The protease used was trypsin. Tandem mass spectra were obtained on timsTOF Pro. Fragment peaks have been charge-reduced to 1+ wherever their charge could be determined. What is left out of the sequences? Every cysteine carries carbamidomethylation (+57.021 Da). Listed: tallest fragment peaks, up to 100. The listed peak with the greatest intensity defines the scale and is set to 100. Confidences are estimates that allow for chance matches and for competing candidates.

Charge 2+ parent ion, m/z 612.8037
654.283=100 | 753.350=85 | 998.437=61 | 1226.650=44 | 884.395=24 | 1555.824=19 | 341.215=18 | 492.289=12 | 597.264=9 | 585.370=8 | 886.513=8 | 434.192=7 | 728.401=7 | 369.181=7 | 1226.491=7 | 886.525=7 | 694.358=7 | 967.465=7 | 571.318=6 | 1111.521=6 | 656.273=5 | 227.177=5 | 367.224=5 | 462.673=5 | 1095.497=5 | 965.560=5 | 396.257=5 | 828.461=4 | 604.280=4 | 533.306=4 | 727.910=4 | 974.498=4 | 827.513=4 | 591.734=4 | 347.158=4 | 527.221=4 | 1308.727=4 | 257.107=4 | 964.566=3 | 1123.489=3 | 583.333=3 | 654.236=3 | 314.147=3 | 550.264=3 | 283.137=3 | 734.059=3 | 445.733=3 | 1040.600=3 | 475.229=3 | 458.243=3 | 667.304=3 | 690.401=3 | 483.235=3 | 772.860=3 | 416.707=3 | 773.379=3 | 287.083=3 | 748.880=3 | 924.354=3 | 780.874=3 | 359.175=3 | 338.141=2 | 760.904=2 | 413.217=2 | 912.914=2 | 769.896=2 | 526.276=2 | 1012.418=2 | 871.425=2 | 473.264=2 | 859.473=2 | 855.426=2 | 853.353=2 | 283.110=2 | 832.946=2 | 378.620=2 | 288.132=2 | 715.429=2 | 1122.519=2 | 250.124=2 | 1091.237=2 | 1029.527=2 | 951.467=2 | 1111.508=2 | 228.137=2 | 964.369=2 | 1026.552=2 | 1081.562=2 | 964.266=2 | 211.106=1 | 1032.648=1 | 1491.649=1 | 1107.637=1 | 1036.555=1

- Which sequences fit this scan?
  LLNMVGYSGDR
Probability correct: 0.99
Other candidates: none

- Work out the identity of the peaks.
  y6 = 654.28, y7 = 753.35, y9 = 998.44, y8 = 884.40, b3 = 341.22, y5 = 597.26, y4 = 434.19, b5 = 571.32, y10 = 1111.52, b2 = 227.18, internal LNMV = 458.24, internal LNM = 359.18

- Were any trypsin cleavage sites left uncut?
  Missed sites: 0.

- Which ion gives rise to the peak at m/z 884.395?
  That peak, m/z 884.395, is y8: the last 8 residues (MVGYSGDR), charge 1+.

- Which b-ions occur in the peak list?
  b2, b3 and b5.